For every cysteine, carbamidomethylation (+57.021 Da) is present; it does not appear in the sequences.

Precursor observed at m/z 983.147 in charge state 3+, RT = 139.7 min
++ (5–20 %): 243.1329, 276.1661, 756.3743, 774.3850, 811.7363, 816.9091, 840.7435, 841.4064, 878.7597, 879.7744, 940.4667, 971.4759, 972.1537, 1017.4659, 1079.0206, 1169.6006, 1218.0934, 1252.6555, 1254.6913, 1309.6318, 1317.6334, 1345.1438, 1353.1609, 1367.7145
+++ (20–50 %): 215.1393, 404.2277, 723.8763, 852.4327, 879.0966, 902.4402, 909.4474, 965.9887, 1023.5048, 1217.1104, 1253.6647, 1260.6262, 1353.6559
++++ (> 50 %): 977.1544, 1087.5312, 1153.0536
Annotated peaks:
mz,ion
404.2277,y4
723.8763,y13 2+
816.9091,y15 2+
852.4327,y16 2+
909.4474,y17 2+
965.9887,y18 2+
1023.5048,y19 2+
1087.5312,y20 2+
1153.0536,y21 2+
1217.1104,y22 2+
1260.6262,y23 2+
1317.6334,y24 2+
878.7597,y24 3+
1353.1609,y25 2+
243.1329,b2
774.3850,b7
902.4402,b8
1017.4659,b9
1079.0206,y20-NH3 2+
756.3743,b7-H2O
215.1393,a2
977.1544,p-H2O 3+
879.0966,y24 3+ isotope
Best candidate: EIANSKMQDLNAADEEAAMRIIEGTAR
Confidence: 0.99
Mods: none | Elemental formula: C120H203N37O45S2 | Calculated mass: 2946.4175 Da | Intensity explained: 76% | Bonds covered: 13 of 26 | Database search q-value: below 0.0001 | Protein match: Large ribosomal subunit protein uL11 (rplK, P0A0F1) | Location: 107-133 | Observed mass: 2946.419 Da | Residues whose order the peaks leave open: E1-I2, A13-D14, E15-E23, G24-R27

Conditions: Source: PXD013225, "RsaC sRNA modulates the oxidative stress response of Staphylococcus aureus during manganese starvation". Sample source (organism): Staphylococcus aureus. Sample conditions: material: cytoplasmic proteins; method: label-free nanoLC-MS/MS. The enzyme used for digestion was trypsin.